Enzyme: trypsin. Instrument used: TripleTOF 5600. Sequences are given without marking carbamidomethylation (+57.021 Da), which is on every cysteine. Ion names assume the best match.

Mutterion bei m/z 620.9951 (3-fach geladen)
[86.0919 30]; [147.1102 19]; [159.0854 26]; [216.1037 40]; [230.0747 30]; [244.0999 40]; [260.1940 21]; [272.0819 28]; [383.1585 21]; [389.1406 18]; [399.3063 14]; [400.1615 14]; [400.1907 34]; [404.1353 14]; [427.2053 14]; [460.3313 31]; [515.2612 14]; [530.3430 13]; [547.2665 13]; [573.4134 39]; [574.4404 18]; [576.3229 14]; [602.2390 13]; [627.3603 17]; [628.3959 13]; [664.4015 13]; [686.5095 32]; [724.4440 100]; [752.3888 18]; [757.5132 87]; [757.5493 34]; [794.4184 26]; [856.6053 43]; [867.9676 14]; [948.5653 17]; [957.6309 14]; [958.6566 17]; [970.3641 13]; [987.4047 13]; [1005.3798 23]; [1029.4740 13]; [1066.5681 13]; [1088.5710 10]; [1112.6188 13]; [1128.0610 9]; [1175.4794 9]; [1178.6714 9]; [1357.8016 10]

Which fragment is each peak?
[(147.1102, "y1"), (260.1940, "y2"), (460.3313, "y4"), (573.4134, "y5"), (757.5132, "y7"), (856.6053, "y8"), (957.6309, "y9"), (752.3888, "y13++"), (244.0999, "b2"), (1005.3798, "b8"), (1175.4794, "b10")]

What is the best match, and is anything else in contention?
GWNECEQTVALLSLLK (prob. 99%)

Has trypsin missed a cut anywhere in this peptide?
Zero.

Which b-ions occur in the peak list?
b2, b8 and b10.

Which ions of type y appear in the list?
y1, y2, y4, y5, y7, y8, y9 and y13.

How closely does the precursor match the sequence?
That is an error of +9.8 ppm, since the calculated m/z is 620.9890.